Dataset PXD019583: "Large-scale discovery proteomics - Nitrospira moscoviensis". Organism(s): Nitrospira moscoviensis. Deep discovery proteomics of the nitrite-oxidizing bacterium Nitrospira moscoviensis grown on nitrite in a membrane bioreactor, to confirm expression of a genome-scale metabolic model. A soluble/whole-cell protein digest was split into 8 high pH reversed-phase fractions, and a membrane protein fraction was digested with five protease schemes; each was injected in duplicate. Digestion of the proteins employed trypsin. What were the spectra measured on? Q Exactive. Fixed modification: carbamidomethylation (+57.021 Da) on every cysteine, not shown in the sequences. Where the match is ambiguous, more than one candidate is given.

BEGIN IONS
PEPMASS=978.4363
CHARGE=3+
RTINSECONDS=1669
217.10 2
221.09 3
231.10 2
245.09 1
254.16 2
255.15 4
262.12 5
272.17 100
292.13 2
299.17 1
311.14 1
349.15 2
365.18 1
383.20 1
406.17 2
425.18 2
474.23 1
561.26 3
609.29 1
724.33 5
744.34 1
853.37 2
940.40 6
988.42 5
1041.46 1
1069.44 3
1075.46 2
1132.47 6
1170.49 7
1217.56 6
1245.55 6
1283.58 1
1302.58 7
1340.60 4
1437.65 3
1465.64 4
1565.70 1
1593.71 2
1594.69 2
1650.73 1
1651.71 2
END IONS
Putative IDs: {"FNYYREDSGIGYQGLTESEYSSDPR": "99%"}
Molecular formula: C128H181N33O47
Calculated monoisotopic mass: 2932.2788 Da
Bonds covered: 18 of 24
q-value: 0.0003
From protein: Iron(III) dicitrate transport protein FecA (fecA, A0A0K2G9R9)
Species: Nitrospira moscoviensis
Neutral mass: 2932.287 Da
Residues the ladder does not order: F1-N2, Y4-R5, E6-D7, S8-G9, S22-D23, P24-R25
Ion assignments: 272.17 y2, 1302.58 b11, 1170.49 y10, 1245.55 b10, 940.40 y8, 1217.56 a10, 1132.47 b9, 262.12 b2, 724.33 y6, 988.42 b7, 1340.60 y12, 1465.64 b12, 255.15 y2-NH3, 1069.44 y9, 1437.65 a12, 221.09 int. GY, 561.26 y5, 292.13 int. YQ, 853.37 y7, 349.15 int. GYQ, 406.17 int. GYQG, 254.16 y2-H2O, 231.10 int. TE, 425.18 b3, 474.23 y4, 1650.73 b14, 744.34 b5, 1283.58 y11, 299.17 int. QGL, 245.09 b2-NH3